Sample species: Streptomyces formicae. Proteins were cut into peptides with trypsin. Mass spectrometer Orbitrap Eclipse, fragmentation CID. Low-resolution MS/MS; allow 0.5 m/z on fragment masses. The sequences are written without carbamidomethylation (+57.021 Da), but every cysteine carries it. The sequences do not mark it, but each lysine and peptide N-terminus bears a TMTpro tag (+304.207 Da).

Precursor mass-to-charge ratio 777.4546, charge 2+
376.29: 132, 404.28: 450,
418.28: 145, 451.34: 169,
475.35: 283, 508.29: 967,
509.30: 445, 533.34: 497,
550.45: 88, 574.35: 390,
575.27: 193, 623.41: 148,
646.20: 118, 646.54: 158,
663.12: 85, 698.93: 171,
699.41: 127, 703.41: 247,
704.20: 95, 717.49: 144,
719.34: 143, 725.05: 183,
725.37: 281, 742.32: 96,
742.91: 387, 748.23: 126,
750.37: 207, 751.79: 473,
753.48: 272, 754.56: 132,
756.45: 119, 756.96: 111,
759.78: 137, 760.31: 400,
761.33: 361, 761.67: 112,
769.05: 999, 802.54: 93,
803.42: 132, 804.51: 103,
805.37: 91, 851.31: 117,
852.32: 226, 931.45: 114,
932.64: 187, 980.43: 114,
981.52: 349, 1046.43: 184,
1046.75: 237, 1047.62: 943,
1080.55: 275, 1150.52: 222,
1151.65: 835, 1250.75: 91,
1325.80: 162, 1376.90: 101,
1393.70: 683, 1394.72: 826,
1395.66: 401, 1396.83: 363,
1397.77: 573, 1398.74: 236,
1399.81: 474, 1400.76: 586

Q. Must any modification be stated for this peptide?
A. None to report.

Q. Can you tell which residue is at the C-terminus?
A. Lysine, written K.

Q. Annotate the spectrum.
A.
m/z 451.34: y1
m/z 508.29: y2
m/z 623.41: y3
m/z 851.31: y5
m/z 980.43: y6
m/z 1150.52: y8
m/z 404.28: b1
m/z 475.35: b2
m/z 574.35: b3
m/z 703.41: b4
m/z 802.54: b5
m/z 931.45: b6
m/z 1046.43: b7
m/z 376.29: a1
m/z 509.30: y2 iso1
m/z 575.27: b3 iso1

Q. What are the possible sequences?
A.
1. VAVEVEDGK [99%]

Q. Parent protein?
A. Htaa domain-containing protein (KY5_2269c, A0A291Q726), residues 322 to 330.

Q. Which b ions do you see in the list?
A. b1, b2, b3, b4, b5, b6 and b7.